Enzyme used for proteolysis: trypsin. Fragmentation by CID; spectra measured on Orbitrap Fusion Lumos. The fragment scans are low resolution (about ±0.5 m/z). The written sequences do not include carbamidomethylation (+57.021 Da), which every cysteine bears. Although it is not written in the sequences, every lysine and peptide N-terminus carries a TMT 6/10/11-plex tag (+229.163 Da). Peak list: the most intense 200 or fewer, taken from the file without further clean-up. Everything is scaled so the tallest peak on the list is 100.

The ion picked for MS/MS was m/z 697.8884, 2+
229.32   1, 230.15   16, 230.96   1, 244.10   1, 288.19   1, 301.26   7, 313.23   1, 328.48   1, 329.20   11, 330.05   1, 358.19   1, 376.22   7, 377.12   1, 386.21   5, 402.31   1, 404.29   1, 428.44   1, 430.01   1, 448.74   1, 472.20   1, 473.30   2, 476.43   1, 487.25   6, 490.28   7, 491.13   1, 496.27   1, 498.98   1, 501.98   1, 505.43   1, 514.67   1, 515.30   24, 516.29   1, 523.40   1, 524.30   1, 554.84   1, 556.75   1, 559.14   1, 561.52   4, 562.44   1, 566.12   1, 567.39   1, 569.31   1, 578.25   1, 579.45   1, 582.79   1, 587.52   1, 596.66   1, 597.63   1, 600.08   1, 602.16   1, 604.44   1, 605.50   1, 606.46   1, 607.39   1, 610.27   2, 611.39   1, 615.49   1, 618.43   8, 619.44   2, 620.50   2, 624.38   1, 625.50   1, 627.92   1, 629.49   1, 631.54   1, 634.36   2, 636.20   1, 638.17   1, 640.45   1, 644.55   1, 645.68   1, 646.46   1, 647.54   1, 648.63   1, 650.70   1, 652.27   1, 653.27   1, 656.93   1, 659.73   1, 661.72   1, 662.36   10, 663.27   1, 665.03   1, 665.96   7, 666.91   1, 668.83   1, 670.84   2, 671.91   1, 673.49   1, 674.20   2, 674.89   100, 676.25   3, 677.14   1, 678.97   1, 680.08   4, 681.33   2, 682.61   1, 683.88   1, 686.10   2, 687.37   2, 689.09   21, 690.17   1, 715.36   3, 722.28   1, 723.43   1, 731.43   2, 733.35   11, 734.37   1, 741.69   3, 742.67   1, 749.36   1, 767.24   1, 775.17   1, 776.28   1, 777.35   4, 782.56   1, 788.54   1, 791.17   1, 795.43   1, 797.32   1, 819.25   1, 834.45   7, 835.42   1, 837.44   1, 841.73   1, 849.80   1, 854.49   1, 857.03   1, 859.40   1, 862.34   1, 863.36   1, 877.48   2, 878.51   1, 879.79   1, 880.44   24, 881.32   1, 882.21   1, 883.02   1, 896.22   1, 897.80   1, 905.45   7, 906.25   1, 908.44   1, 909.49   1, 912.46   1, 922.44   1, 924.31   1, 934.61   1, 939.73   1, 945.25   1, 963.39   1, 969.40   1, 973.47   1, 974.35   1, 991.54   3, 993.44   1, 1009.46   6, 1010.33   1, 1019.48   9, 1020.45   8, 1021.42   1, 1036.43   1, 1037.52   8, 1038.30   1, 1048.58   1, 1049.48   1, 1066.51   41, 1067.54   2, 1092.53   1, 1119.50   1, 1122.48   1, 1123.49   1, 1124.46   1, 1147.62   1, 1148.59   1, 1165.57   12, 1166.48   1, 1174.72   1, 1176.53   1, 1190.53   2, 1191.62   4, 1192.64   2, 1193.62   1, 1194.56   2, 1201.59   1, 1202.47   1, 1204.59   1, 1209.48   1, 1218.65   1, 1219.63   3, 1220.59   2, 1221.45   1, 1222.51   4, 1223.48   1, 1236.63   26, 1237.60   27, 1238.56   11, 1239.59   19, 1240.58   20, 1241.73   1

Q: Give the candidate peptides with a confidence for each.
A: {"VGEFS(+27.99)GANK": "90%"}

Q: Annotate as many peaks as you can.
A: {"376.22": "y1 +K", "490.28": "y2 +N", "561.52": "y3 +A", "618.43": "y4 +G", "733.35": "y5 +S(+27.99)", "880.44": "y6 +F", "1009.46": "y7 +E", "1066.51": "y8 +G", "329.20": "b1 +V", "386.21": "b2 +G", "515.30": "b3 +E", "662.36": "b4 +F", "777.35": "b5 +S(+27.99)", "834.45": "b6 +G", "905.45": "b7 +A", "1019.48": "b8 +N", "473.30": "y2-NH3", "715.36": "y5-H2O", "301.26": "a1", "487.25": "a3", "634.36": "a4", "689.09": "precursor-H2O++", "377.12": "y1 isotope", "491.13": "y2 isotope", "516.29": "b3 isotope", "562.44": "y3 isotope", "619.44": "y4 isotope", "663.27": "b4 isotope", "734.37": "y5 isotope", "835.42": "b6 isotope", "881.32": "y6 isotope", "1010.33": "y7 isotope", "1067.54": "y8 isotope"}

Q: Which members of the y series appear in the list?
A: y1, y2, y3, y4, y5, y6, y7 and y8.

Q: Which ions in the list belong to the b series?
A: b1, b2, b3, b4, b5, b6, b7 and b8.

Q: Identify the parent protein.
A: Thioredoxin (TXN, P10599), residues 86 to 94.